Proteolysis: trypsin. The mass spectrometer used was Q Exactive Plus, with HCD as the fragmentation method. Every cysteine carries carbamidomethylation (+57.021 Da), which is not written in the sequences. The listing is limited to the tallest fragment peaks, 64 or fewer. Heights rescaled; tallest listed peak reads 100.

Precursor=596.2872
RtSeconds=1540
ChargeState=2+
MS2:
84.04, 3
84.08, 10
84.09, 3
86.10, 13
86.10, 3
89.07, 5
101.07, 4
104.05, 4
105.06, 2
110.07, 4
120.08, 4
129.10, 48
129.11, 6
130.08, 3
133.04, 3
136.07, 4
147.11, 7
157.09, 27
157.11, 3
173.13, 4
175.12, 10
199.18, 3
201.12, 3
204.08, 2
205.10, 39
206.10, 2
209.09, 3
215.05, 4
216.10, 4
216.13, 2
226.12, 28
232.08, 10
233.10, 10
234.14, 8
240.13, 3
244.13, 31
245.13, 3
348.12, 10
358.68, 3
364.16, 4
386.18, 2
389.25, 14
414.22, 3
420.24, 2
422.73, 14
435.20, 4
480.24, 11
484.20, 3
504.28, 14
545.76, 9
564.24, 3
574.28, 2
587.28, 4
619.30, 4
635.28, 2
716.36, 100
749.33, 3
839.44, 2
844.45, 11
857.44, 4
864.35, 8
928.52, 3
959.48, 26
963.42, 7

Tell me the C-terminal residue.
Arginine, i.e. R.

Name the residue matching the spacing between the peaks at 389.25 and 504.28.
The gap comes to 115.03. The residue that fits is aspartate (D), residue mass 115.03.

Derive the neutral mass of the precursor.
Neutral mass: 1190.560 Da; formula: (m/z − 1.00728) × 2.

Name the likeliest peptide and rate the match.
1. TMDKPDDLTR (near certain)

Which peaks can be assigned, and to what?
84.08: Imm-K-17 | 86.10: Imm-L/I | 104.05: Imm-M | 157.11: y1-18 | 175.12: y1 | 205.10: a2 | 233.10: b2 | 244.13: DK internal | 348.12: b3 | 358.68: y6^2+ | 389.25: y3 | 414.22: y7-17^2+ | 422.73: y7^2+ | 480.24: y8^2+ | 504.28: y4 | 545.76: y9^2+ | 587.28: precursor-18^2+ | 619.30: y5 | 716.36: y6 | 844.45: y7 | 959.48: y8

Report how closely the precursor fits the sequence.
The theoretical m/z is 596.2873, which gives an error of -0.2 ppm.

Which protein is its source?
Giardin subunit beta (P15518, Giardia intestinalis), residues 13 to 22 (other genes whose proteins hold it: 42).